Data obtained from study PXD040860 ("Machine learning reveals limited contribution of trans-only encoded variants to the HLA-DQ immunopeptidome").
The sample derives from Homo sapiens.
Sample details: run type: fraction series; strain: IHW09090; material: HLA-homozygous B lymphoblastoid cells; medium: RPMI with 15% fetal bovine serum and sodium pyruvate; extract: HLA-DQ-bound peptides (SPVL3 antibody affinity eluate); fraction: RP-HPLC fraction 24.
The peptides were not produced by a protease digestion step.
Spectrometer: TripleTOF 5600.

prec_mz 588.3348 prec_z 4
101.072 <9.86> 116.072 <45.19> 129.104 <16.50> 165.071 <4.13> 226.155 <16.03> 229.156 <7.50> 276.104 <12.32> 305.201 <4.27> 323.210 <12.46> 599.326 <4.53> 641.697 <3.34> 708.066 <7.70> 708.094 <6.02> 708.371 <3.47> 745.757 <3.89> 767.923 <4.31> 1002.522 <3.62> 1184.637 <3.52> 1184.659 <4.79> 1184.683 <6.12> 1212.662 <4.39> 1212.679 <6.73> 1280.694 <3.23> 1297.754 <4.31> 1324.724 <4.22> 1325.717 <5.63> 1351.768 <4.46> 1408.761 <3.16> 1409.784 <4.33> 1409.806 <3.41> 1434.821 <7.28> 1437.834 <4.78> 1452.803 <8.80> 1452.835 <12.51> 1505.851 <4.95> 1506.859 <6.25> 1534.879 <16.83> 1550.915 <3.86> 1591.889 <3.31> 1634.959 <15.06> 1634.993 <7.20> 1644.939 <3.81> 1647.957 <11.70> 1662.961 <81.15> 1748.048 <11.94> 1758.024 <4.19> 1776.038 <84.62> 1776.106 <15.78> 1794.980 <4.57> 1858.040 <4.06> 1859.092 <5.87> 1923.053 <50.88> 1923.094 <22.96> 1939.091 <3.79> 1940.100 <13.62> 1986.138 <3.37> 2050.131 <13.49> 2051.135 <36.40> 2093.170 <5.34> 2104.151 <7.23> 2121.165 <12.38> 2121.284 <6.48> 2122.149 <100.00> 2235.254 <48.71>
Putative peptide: KPPKPVSKMRMATPLLM[+15.9949]QALP (0.98)
Calculated monoisotopic mass: 2349.3099 Da
Explained intensity: 65%
Cleavages seen: 10 of 20
Measured neutral mass: 2349.310 Da
Residues whose order the peaks leave open: K1-P2, K4-A12, P14-L15
Fragment ions: 101.072: immonium Q; 116.072: y1+; 226.155: b2+; 229.156: y2+; 276.104: internal-M[+15.9949]Q; 305.201: b3-H2O+; 323.210: b3+; 599.326: internal-PLLM[+15.9949]Q; 641.697: b17+++; 708.066: b19+++; 745.757: b20+++; 1351.768: b12+; 1434.821: b13-H2O+; 1452.803: b13+; 1634.959: a15+; 1644.939: b15-H2O+; 1662.961: b15+; 1748.048: a16+; 1758.024: b16-H2O+; 1776.038: b16+; 1923.094: b17+; 2051.135: b18+; 2104.151: b19-H2O+; 2122.149: b19+; 2235.254: b20+